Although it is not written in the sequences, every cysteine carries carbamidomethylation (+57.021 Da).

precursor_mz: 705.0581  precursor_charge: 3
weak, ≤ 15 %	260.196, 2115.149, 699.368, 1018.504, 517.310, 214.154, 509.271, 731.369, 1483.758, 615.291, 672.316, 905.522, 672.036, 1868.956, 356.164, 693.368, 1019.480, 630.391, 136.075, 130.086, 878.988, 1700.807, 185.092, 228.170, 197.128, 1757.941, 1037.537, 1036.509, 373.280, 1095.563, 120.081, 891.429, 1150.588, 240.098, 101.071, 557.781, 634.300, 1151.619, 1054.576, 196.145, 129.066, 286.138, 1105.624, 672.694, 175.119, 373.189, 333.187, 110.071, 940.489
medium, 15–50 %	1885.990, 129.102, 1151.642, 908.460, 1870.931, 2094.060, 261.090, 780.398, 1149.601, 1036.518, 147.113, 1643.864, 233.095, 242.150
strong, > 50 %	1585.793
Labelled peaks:
- 175.119: y1 +R
- 333.187: y3 +AS
- 517.310: y5 +AL
- 630.391: y6 +I
- 905.522: y8 +FQ
- 1105.624: y10 +SL
- 1643.864: y14
- 878.988: y15²⁺ +I
- 1885.990: y16 +E
- 672.036: y17³⁺ +K
- 228.170: b2 +VK
- 1095.563: b9
- 1483.758: b12 +LFQ
- 1868.956: y16-NH3
- 101.071: imm Q
- 110.071: imm H
- 120.081: imm F
Proposed peptide: VKEILQCHSLFQIALASR (99%)
PTMs: only the fixed ones; Calculated mass: 2112.1514 Da; Precursor mass error: +0.5 ppm; Protein match: Rho guanine nucleotide exchange factor 10 (ARHGEF10, O15013); Taxon: Homo sapiens; Neutral mass: 2112.152 Da; Order not fixed by the main ion series: L5-H8, F11-Q12, A14-L15, A16-S17

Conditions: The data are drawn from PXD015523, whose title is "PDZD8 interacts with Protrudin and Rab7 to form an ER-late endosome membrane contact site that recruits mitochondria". The sample under study is from Homo sapiens. The peptides come from proteins digested with trypsin. Instrument | Q Exactive Plus. The software merged each recognised isotope cluster into one peak at charge 1.